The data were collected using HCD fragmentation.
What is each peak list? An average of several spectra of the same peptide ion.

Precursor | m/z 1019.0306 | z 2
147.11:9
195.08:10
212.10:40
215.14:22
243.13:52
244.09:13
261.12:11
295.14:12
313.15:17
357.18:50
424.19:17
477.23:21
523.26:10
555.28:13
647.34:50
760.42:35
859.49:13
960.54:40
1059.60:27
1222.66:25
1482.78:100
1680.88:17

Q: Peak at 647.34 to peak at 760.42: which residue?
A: Difference 113.08, in line with leucine or isoleucine (L/I) (residue mass 113.08).

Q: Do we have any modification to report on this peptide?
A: Nope.

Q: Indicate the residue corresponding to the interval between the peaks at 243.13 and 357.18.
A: Taking the difference yields 114.05, in agreement with asparagine (N), residue mass 114.04.

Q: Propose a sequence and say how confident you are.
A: IENPTPYYVTVIGLGGSEK
Probability: 99%
Close rivals: none

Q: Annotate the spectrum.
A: 1482.78 y14, 243.13 b2, 647.34 y7, 357.18 b3, 960.54 y10, 212.10 int(NP), 760.42 y8, 1059.60 y11, 1222.66 y12, 215.14 a2, 477.23 y5, 313.15 int(NPT), 1680.88 y16, 424.19 int(PYY), 555.28 b5, 859.49 y9, 244.09 int(EN), 295.14 int(NPT-H2O), 261.12 int(PY), 523.26 int(PYYV), 147.11 y1